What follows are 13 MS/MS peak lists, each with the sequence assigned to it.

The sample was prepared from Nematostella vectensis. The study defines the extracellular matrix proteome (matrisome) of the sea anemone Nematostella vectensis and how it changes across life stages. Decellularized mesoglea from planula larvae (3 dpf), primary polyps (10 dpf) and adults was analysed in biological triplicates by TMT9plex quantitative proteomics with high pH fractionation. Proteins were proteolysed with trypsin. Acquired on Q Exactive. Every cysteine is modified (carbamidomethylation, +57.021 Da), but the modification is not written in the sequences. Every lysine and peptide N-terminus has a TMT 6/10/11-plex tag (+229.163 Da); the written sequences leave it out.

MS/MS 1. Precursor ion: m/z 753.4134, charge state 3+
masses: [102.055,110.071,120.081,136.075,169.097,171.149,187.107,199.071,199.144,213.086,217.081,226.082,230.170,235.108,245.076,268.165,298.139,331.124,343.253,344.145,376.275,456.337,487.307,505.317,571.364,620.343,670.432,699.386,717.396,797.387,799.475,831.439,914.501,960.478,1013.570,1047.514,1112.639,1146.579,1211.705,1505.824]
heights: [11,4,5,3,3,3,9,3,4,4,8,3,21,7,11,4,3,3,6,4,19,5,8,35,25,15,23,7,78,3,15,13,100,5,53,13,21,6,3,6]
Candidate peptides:
1. LLDVEDVVVSENPDEK (very strong)
Modifications: only the fixed ones; Chemical formula: C93[13C]8H166N20[15N]2O35; Source protein: Calponin-homology (CH) domain-containing protein (NEMVEDRAFT_v1g211305, A7SF38)
Marked peaks: 914.501 b6 | 717.396 y4 | 1013.570 b7 | 505.317 y2 | 571.364 b3 | 670.432 b4 | 1112.639 b8 | 230.170 cleaved tag | 376.275 y1 | 799.475 b5 | 620.343 y3 | 1047.514 y7 | 831.439 y5 | 102.055 imm E | 245.076 internal ED | 187.107 internal VS | 217.081 internal SE | 487.307 y2-H2O | 699.386 y4-H2O | 1146.579 y8 | 343.253 b1 | 960.478 y6 | 456.337 b2 | 213.086 internal PD | 199.144 internal VV | 344.145 internal DVE | 171.149 internal VV-CO | 169.097 internal VS-H2O | 331.124 internal SEN | 199.071 internal SE-H2O | 1211.705 b9

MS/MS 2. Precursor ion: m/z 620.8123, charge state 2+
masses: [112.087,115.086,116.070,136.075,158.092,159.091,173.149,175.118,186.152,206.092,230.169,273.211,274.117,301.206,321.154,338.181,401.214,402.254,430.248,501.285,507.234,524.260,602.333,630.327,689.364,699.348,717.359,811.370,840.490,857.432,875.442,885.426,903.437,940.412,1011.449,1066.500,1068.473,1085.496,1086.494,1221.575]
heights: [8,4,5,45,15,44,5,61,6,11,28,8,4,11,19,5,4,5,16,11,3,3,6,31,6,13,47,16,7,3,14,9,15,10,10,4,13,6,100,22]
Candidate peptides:
1. AEAESWYR (very strong)
Modifications: only the fixed ones; Chemical formula: C53[13C]4H82N13[15N]O17
Marked peaks: 175.118 y1 | 717.359 b5 | 136.075 imm Y | 159.091 imm W | 630.327 b4 | 230.169 cleaved tag | 321.154 y2-NH3 | 430.248 b2 | 811.370 y6 | 903.437 b6 | 158.092 y1-NH3 | 875.442 a6 | 699.348 b5-H2O | 301.206 b1 | 501.285 b3 | 940.412 y7 | 885.426 b6-H2O | 273.211 a1 | 112.087 imm R-NH3 | 602.333 a4 | 689.364 a5 | 338.181 y2 | 402.254 a2 | 274.117 internal SW | 1066.500 b7 | 507.234 y3-NH3 | 524.260 y3

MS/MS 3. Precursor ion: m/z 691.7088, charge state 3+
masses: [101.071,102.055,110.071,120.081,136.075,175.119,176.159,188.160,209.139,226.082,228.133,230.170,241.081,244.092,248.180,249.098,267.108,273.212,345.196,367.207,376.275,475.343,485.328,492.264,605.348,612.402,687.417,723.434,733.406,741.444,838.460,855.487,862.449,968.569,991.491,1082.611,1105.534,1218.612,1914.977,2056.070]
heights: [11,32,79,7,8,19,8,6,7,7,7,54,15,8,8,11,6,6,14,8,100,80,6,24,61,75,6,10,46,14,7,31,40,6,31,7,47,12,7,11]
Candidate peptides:
1. DFLQEENINEHVK (very strong)
Modifications: only the fixed ones; Chemical formula: C86[13C]8H147N21[15N]2O29
Marked peaks: 376.275 y1 | 475.343 y2 | 110.071 imm H | 612.402 y3 | 605.348 b3 | 230.170 cleaved tag | 1105.534 b7 | 733.406 b4 | 862.449 b5 | 102.055 imm E | 855.487 y5 | 991.491 b6 | 492.264 b2 | 345.196 b1 | 741.444 y4 | 1218.612 b8 | 249.098 internal EH-H2O | 101.071 imm Q | 723.434 y4-H2O | 244.092 internal EN | 1082.611 y7 | 120.081 imm F | 228.133 internal NI | 226.082 internal EN-H2O | 838.460 y5-NH3 | 267.108 internal EH | 968.569 y6

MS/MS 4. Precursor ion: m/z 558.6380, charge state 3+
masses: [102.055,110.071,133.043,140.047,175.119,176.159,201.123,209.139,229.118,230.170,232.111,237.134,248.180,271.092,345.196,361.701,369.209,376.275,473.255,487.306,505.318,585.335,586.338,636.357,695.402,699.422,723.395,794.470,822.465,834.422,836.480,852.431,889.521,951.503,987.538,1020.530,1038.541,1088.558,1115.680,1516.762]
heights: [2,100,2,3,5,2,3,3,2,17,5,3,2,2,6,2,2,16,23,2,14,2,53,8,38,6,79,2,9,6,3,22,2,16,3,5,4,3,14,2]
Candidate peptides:
1. DQLHVESMEK (very strong)
Modifications: only the fixed ones; Chemical formula: C66[13C]8H122N16[15N]2O23S; Source protein: IKK (E5G603)
Marked peaks: 110.071 imm H | 723.395 b4 | 586.338 b3 | 695.402 a4 | 473.255 b2 | 852.431 y5 | 230.170 cleaved tag | 951.503 b6 | 376.275 y1 | 505.318 y2 | 822.465 b5 | 636.357 y3 | 834.422 y5-H2O | 345.196 b1 | 1020.530 b7-H2O | 1038.541 b7 | 209.139 internal HV-CO | 201.123 internal VE-CO | 1088.558 y7 | 237.134 internal HV | 794.470 a5 | 229.118 internal VE | 487.306 y2-H2O | 102.055 imm E

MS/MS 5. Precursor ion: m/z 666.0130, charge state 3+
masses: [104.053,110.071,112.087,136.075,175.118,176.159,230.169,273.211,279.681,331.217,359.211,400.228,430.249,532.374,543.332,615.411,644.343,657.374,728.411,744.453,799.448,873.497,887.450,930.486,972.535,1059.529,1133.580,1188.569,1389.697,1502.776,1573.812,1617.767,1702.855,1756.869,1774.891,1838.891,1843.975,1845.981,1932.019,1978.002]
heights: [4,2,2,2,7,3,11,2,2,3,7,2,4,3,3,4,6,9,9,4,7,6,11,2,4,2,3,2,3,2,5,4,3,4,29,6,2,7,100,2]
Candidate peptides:
1. EALNAAMEEEM[Oxidation]KR (very strong)
Modifications: oxidation on M11; Chemical formula: C77[13C]8H144N20[15N]2O28S2; Source protein: Pyruvate dehydrogenase E1 component subunit beta (NEMVEDRAFT_v1g236978, A7S6S9)
Marked peaks: 230.169 cleaved tag | 728.411 b5 | 657.374 b4 | 799.448 b6 | 175.118 y1 | 359.211 b1 | 873.497 y5-CH4SO | 1573.812 y12-CH4SO | 615.411 y3-CH4SO | 430.249 b2 | 744.453 y4-CH4SO | 104.053 imm M | 543.332 b3 | 331.217 a1 | 532.374 y2 | 1389.697 y10-CH4SO | 1133.580 y7-CH4SO | 930.486 b7 | 1059.529 b8 | 1188.569 b9 | 1502.776 y11-CH4SO | 112.087 imm R-NH3

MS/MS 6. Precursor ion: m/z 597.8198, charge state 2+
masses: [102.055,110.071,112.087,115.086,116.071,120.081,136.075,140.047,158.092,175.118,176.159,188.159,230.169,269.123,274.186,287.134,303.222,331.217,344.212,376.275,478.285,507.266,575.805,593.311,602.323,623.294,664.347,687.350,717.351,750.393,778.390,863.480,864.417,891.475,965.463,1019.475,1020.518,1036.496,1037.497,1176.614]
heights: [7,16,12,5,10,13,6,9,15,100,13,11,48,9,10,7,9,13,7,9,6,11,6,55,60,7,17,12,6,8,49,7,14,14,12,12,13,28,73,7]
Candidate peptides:
1. TFDANLER (very strong)
Modifications: only the fixed ones; Chemical formula: C49[13C]4H84N13[15N]O17; Source protein: Transmembrane protein 245 (NEMVEDRAFT_v1g20609, A7RRQ0)
Marked peaks: 175.118 y1 | 602.323 y5 | 593.311 b3 | 778.390 b5 | 230.169 cleaved tag | 664.347 b4 | 158.092 y1-NH3 | 864.417 y7 | 891.475 b6 | 1020.518 b7 | 331.217 b1 | 120.081 imm F | 112.087 imm R-NH3 | 303.222 a1 | 750.393 a5 | 102.055 imm E | 863.480 a6 | 287.134 y2-NH3 | 478.285 b2 | 717.351 y6

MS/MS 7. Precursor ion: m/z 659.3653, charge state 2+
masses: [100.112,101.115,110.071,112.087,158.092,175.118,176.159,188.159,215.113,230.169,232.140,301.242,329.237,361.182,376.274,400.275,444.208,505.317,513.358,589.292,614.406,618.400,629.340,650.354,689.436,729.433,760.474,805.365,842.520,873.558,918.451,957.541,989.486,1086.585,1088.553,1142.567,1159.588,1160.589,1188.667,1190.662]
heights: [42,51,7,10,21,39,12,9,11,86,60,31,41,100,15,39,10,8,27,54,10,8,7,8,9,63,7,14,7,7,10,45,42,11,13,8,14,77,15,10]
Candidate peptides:
1. VAITDLDEGR (very strong)
Modifications: only the fixed ones; Chemical formula: C53[13C]4H97N14[15N]O20; Source protein: Sorbitol dehydrogenase (NEMVEDRAFT_v1g193535, A7SU04)
Marked peaks: 361.182 y3 | 230.169 cleaved tag | 729.433 b5 | 232.140 y2 | 589.292 y5 | 957.541 b7 | 989.486 y9 | 329.237 b1 | 175.118 y1 | 400.275 b2 | 301.242 a1 | 513.358 b3 | 158.092 y1-NH3 | 805.365 y7 | 215.113 y2-NH3 | 1086.585 b8 | 918.451 y8 | 112.087 imm R-NH3 | 614.406 b4 | 650.354 prec-H2O++ | 842.520 b6

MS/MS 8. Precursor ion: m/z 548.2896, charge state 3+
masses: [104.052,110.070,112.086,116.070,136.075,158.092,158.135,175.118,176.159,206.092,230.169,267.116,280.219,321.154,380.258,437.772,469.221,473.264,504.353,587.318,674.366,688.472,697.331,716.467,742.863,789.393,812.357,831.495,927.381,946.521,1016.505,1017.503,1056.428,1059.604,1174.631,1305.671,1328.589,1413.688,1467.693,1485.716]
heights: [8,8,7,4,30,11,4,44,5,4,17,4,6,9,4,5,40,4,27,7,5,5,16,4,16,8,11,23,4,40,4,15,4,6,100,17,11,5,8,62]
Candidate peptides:
1. KEDDLDMYR (very strong)
Modifications: only the fixed ones; Chemical formula: C65[13C]8H117N15[15N]2O23S
Marked peaks: 1174.631 b6 | 175.118 y1 | 946.521 b4 | 469.221 y3 | 136.075 imm Y | 831.495 b3 | 230.169 cleaved tag | 1305.671 b7 | 697.331 y5 | 158.092 y1-NH3 | 812.357 y6 | 321.154 y2-NH3 | 104.052 imm M | 112.086 imm R-NH3 | 1059.604 b5 | 688.472 a2 | 716.467 b2 | 1056.428 y8 | 927.381 y7

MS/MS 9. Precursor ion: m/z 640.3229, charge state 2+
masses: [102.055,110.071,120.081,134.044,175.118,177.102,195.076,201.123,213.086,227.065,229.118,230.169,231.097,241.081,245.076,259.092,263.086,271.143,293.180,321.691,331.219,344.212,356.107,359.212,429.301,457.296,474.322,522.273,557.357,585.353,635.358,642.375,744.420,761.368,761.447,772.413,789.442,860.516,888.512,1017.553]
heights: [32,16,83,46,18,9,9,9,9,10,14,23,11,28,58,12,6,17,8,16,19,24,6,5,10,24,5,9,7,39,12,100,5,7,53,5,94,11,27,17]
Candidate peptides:
1. NLQGFVEED (very strong)
Modifications: only the fixed ones; Chemical formula: C53[13C]4H87N12[15N]O20; Source protein: Complement component 1 Q subcomponent-binding protein, mitochondrial (NEMVEDRAFT_v1g236681, A7RVJ1)
Marked peaks: 642.375 b4 | 789.442 b5 | 120.081 imm F | 245.076 y2-H2O | 761.447 a5 | 134.044 y1 | 585.353 b3 | 102.055 imm E | 241.081 internal EE-H2O | 888.512 b6 | 344.212 b1 | 457.296 b2 | 230.169 cleaved tag | 1017.553 b7 | 229.118 internal VE | 259.092 internal EE | 860.516 a6 | 231.097 internal EE-CO | 429.301 a2 | 201.123 internal VE-CO | 557.357 a3 | 263.086 y2 | 772.413 b5-NH3

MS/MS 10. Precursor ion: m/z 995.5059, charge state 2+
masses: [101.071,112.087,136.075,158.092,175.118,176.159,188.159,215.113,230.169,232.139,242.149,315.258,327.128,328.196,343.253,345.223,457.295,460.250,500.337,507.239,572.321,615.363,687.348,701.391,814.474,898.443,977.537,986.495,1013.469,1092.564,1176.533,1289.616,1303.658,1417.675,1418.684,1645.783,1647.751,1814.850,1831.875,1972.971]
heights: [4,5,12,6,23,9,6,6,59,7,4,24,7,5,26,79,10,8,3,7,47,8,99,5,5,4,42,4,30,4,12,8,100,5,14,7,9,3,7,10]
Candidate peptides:
1. INDDPNDYLQIDLGR (very strong)
Modifications: only the fixed ones; Chemical formula: C83[13C]4H137N22[15N]O30; Source protein: F5/8 type C domain-containing protein (NEMVEDRAFT_v1g129689, A7SS88)
Marked peaks: 1303.658 y11 | 687.348 b4 | 345.223 y3 | 230.169 cleaved tag | 572.321 b3 | 977.537 y8 | 1013.469 b7 | 343.253 b1 | 315.258 a1 | 175.118 y1 | 1418.684 y12 | 136.075 imm Y | 1176.533 b8 | 457.295 b2 | 1647.751 y14 | 460.250 y4 | 1289.616 b9 | 1645.783 b12 | 232.139 y2 | 327.128 internal DPN | 215.113 y2-NH3 | 158.092 y1-NH3 | 1417.675 b10 | 328.196 y3-NH3 | 112.087 imm R-NH3 | 701.391 y6 | 814.474 y7 | 986.495 prec-H2O++ | 242.149 internal LQ | 1092.564 y9 | 101.071 imm Q | 898.443 b6

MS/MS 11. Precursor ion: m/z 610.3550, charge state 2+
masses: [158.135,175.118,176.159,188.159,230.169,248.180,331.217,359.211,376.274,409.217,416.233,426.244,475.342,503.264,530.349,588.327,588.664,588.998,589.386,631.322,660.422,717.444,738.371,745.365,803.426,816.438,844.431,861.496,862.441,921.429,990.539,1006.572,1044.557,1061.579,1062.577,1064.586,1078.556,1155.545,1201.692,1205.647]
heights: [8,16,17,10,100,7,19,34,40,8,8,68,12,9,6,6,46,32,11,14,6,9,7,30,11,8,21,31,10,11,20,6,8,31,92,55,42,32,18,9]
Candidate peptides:
1. EGSGANVK (very strong)
Modifications: only the fixed ones; Chemical formula: C46[13C]8H92N12[15N]2O17; Source protein: K Homology domain-containing protein (NEMVEDRAFT_v1g170326, A7SGC0)
Marked peaks: 230.169 cleaved tag | 376.274 y1 | 359.211 b1 | 861.496 y7 | 745.365 b6 | 844.431 b7 | 331.217 a1 | 631.322 b5 | 475.342 y2 | 589.386 y3 | 717.444 y5 | 503.264 b3 | 816.438 a7 | 416.233 b2 | 660.422 y4

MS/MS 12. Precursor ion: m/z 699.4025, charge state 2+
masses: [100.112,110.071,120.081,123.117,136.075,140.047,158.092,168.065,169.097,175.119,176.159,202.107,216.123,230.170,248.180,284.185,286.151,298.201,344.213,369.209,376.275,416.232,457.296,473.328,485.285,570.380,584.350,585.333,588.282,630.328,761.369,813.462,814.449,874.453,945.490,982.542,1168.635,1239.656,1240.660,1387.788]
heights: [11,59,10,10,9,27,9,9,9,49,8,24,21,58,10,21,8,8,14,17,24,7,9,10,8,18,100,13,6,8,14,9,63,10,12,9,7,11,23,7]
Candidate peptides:
1. ADGDLLIPAQR (strong)
Modifications: only the fixed ones; Chemical formula: C58[13C]4H105N16[15N]O19; Source protein: Methylmalonic aciduria type A protein, mitochondrial (NEMVEDRAFT_v1g196427, A7RFI9)
Marked peaks: 584.350 y5 | 814.449 b6 | 230.170 cleaved tag | 175.119 y1 | 158.092 y1-NH3 | 286.151 y2-NH3 | 416.232 b2 | 588.282 b4

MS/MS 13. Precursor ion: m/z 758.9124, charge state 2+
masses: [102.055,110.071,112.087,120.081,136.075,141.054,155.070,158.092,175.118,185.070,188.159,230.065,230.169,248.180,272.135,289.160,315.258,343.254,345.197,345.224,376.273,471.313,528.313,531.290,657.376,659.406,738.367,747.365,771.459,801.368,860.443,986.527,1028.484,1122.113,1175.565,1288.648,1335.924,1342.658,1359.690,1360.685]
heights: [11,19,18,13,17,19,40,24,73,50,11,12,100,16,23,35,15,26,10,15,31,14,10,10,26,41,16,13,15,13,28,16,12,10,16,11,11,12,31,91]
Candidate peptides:
1. LQADISELENR (very strong)
Modifications: only the fixed ones; Chemical formula: C61[13C]4H110N17[15N]O23; Source protein: Leucine zipper transcription factor-like protein 1 (NEMVEDRAFT_v1g91032, A7RRK9)
Marked peaks: 230.169 cleaved tag | 175.118 y1 | 289.160 y2 | 860.443 y7 | 343.254 b1 | 657.376 b4 | 158.092 y1-NH3 | 272.135 y2-NH3 | 112.087 imm R-NH3 | 986.527 b7 | 315.258 a1 | 471.313 b2 | 747.365 y6 | 1028.484 y9-H2O | 102.055 imm E | 531.290 y4